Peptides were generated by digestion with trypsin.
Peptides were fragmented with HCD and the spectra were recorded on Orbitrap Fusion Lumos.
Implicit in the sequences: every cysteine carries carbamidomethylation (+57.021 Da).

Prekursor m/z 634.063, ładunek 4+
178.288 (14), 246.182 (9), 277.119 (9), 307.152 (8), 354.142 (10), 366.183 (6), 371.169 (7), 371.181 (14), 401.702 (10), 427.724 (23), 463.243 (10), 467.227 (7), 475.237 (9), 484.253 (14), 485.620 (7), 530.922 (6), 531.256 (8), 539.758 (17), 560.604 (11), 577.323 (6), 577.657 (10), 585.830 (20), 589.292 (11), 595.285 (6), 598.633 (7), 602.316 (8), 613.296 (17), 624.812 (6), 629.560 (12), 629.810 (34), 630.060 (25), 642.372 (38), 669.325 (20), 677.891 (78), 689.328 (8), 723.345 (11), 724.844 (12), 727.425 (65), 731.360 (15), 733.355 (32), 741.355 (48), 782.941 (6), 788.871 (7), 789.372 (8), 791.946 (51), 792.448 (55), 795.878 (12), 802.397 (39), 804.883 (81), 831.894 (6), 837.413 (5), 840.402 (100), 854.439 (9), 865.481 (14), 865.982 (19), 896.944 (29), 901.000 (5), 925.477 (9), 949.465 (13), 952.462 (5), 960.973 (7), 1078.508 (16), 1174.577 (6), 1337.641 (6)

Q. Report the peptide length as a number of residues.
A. Residue count: 20.

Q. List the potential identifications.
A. QNQLEQLAE[Methyl]QYDELKHEFEK
Confidence: probable, 90%

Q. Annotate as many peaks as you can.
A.
  840.402 y13^2
  804.883 y12^2
  741.355 b6
  802.397 y19^3
  629.810 precursor-NH3^4
  733.355 y11^2
  896.944 y14^2
  630.060 precursor-NH3^4 iso1
  669.325 y10^2
  613.296 b5
  484.253 b4
  629.560 precursor-H2O^4
  724.844 y11-NH3^2
  795.878 y12-H2O^2
  723.345 b6-H2O
  560.604 y13^3
  354.142 b3-NH3
  277.119 EF internal
  854.439 b7
  925.477 b8
  689.328 y5
  960.973 y15^2
  371.169 b3
  467.227 b4-NH3
  1337.641 y10
  595.285 b5-H2O
  1174.577 y9
  831.894 y13-NH3^2
  837.413 b7-NH3
  952.462 y15-NH3^2

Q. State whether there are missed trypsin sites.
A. 1 in total, after K15.

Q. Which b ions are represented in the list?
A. b3, b4, b5, b6, b7 and b8.

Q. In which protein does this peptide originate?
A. DNA-directed RNA polymerase subunit beta (rpoB, P0A8V4), residues 1008 to 1027.